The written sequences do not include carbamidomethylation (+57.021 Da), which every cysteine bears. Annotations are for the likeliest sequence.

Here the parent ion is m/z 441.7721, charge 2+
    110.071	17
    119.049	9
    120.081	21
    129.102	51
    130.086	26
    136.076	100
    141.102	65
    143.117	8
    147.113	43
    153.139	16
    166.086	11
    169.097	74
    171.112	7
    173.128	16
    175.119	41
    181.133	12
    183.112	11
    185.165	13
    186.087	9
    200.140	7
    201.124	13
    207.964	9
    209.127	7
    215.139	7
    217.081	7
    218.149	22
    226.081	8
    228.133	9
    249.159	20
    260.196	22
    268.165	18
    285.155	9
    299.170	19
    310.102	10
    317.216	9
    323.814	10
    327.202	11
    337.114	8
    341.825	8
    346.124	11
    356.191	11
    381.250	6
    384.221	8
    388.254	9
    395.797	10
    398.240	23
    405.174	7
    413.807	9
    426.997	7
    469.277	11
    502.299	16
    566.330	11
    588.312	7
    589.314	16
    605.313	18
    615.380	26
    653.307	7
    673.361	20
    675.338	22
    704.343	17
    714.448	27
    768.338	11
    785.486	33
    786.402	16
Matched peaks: 147.113 y1, 218.149 y2, 317.216 y3, 388.254 y4, 502.299 y5, 615.380 y6, 714.448 y7, 785.486 y8, 169.097 b2, 268.165 b3, 381.250 b4, 566.330 b6, 129.102 y1-H2O, 130.086 y1-NH3, 200.140 y2-H2O, 201.124 y2-NH3, 141.102 a2, 285.155 int(NAV), 299.170 int(INA), 327.202 int(VIN), 356.191 int(NAVA), 398.240 int(AVIN)
Candidates:
- PAVINAVAK 0.99
Mods: none | Share of listed intensity explained: 46% | Cleavages seen: 8 of 8 | Measured neutral mass: 881.530 Da

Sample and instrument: Proteolysis: trypsin. Peptides were fragmented with HCD and the spectra were recorded on Q Exactive.